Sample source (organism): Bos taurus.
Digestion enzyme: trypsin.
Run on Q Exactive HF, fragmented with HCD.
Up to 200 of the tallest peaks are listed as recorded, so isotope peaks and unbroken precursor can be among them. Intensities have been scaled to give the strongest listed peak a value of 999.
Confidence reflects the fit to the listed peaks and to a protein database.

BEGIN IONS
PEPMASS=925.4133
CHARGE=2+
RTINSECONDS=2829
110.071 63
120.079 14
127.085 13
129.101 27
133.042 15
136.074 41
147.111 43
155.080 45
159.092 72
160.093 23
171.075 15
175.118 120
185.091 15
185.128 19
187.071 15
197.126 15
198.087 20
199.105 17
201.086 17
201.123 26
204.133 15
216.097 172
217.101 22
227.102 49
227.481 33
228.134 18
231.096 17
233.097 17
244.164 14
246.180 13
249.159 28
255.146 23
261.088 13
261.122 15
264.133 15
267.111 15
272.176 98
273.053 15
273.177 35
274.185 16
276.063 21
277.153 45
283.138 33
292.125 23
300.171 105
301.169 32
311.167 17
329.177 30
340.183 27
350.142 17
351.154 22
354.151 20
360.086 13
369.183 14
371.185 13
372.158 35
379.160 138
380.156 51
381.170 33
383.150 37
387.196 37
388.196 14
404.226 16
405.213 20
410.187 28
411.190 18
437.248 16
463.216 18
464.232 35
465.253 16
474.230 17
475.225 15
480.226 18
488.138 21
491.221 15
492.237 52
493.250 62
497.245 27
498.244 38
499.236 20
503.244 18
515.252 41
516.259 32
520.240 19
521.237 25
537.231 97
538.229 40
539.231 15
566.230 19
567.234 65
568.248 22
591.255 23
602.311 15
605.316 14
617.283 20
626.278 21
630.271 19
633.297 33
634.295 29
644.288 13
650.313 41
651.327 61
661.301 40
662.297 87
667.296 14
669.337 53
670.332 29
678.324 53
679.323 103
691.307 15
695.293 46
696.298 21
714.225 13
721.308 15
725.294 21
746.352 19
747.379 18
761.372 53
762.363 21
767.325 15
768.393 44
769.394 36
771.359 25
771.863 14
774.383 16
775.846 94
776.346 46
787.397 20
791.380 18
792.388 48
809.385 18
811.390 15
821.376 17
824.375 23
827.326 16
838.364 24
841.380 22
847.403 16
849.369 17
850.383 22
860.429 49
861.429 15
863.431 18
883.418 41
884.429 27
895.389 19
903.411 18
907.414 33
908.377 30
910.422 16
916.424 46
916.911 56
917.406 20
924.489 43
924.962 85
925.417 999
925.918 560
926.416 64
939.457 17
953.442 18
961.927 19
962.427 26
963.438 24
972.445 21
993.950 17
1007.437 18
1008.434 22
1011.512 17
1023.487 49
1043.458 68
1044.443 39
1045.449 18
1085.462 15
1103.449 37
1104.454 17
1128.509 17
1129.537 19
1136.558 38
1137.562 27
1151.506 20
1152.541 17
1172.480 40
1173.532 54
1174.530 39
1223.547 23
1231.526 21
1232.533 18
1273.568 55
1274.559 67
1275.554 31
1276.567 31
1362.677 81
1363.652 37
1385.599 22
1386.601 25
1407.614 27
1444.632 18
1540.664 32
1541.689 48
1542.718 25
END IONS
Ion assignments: immonium C(cam) at 133.042 | immonium Y at 136.074 | y1 at 175.118 | b2 at 273.053 | b3 at 360.086 | b4 at 488.138 | y5 at 591.255 | y6 at 662.297 | b6 at 714.225 | y7 at 761.372 | b7 at 827.326 | y8 at 860.429 | y8 M+1 at 861.429 | prec-H2O(2+) at 916.424 | prec-NH3(2+) at 916.911 | prec-NH3(2+) M+1 at 917.406 | y9 at 1023.487 | y10 at 1136.558 | y10 M+1 at 1137.562 | y12 at 1362.677 | b13 at 1444.632
Suggested sequence: C[+39.9949]ESQPELYVVAQGAC[+57.0215]R
Match probability: 35%